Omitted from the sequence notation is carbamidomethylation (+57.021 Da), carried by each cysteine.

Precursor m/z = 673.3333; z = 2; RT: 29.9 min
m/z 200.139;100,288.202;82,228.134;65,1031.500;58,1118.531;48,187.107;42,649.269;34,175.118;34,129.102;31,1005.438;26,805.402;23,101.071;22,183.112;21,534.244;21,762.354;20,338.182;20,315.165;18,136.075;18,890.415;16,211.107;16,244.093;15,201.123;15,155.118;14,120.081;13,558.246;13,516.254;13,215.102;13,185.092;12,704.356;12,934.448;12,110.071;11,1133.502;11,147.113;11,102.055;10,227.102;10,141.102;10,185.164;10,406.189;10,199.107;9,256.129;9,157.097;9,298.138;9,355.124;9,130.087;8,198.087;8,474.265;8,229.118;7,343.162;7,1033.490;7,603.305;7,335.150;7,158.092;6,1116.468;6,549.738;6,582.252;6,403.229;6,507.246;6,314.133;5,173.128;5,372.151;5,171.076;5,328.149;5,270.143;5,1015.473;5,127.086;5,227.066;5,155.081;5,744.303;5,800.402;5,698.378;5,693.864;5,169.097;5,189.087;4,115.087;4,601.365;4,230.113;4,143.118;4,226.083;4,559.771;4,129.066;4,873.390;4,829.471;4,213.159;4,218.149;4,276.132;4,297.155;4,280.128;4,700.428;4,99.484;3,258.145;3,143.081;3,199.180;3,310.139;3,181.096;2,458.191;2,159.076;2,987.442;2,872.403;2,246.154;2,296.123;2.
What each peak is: a(2) 200.139, y(2) 288.202, b(2) 228.134, y(9) 1031.500, y(10) 1118.531, y(1) 175.118, y(7) 805.402, internal IS-H2O 183.112, b(3) 315.165, b(2)-NH3 211.107, internal IS 201.123, y(9) 2+ 516.254, internal SP 185.092, y(6) 704.356, y(8) 934.448, immonium E 102.055, internal PE 227.102, internal PE-CO 199.107, internal SP-CO 157.097, b(3)-NH3 298.138, y(4) 474.265, internal DI 229.118, y(5) 603.305, y(1)-NH3 158.092, y(3) 403.229, y(9)-H2O 2+ 507.246, internal SPE 314.133, internal IS-CO 173.128, internal PET 328.149, y(10) 2+ 559.771, b(3)-H2O 297.155, internal PET-H2O 310.139, b(8) 872.403, internal SPE-H2O 296.123
Proposed sequence: NISPETTEADIR
Confidence: very high, 99%
PTMs: none
Chemical formula: C55H92N16O23
Theoretical neutral mass: 1344.6521 Da
Precursor mass error: -0.1 ppm
Intensity explained: 52%
Source protein: Uncharacterized protein (PTTT1_LOCUS9026, A0A8J9S419)
Observed mass: 1344.652 Da
Order not shown by the fragments: N1-I2
Probable co-eluting peptide: DVQDQIDQACR (2+, m/z 674.30): b(2) 215.102, y(2) 335.150, b(3) 343.162, y(3) 406.189, b(4) 458.191, y(4) 534.244, y(5) 649.269, y(6) 762.354, y(7) 890.415, y(8) 1005.438, y(9) 1133.502

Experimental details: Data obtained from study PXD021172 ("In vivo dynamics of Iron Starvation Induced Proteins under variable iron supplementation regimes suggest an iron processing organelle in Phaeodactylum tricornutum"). organism=Phaeodactylum tricornutum. The sample: material: cells. Peptides were generated by digestion with trypsin. Instrument: Q Exactive Plus.